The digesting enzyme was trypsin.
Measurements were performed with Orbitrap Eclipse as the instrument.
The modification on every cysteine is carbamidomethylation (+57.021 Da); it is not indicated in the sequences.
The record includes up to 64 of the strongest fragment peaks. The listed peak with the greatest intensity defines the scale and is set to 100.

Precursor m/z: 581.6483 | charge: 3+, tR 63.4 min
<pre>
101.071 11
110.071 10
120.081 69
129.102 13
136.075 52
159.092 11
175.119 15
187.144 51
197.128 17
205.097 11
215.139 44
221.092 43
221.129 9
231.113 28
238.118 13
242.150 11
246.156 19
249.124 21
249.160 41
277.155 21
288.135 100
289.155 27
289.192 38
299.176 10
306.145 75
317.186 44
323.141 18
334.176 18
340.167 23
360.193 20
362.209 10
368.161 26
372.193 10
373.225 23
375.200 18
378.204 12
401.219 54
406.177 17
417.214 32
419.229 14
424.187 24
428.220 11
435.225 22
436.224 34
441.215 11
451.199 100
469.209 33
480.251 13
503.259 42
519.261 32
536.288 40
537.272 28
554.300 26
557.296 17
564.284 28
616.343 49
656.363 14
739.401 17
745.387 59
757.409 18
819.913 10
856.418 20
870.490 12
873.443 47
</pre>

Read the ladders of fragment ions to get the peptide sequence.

Converting the precursor at m/z 581.6483 (3+) to neutral mass gives 1741.923 Da.

From the C-terminus, the y series, with water plus one proton (19.018) as its origin:
y1 175.119: +156.101 = R
y2 246.156: +71.037 = A
y3 375.200: +129.044 = E
y4 503.259: +128.059 = Q
y5 616.343: +113.084 = L/I
y6 745.387: +129.044 = E
y7 873.443: +128.056 = Q
From the final y ion to the full peptide (MH+): 869.49 = an open gap

b series from the N-terminal end, starting value H+ (1.007):
b(n) 557.296: +556.289 = an open gap
b(n) 656.363: +99.067 = V
b(n) 757.409: +101.046 = T
b(n) 870.490: +113.081 = L/I

These steps get as far as [556.289]VTLQELQEAR, leaving the gaps open. Read L as L or I.

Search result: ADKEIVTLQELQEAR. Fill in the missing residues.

556.289 Da is ADKEI, whose residues add up to 556.286.
Calculated mass 1741.921 Da; observed 1741.923 Da.

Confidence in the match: very high, 99%
Explained peaks:
* 101.071 = immonium Q
* 175.119 = y1+
* 246.156 = y2+
* 375.200 = y3+
* 428.220 = y7-H2O++
* 503.259 = y4+
* 557.296 = b5+
* 616.343 = y5+
* 656.363 = b6+
* 739.401 = b7-H2O+
* 745.387 = y6+
* 757.409 = b7+
* 856.418 = y7-NH3+
* 870.490 = b8+
* 873.443 = y7+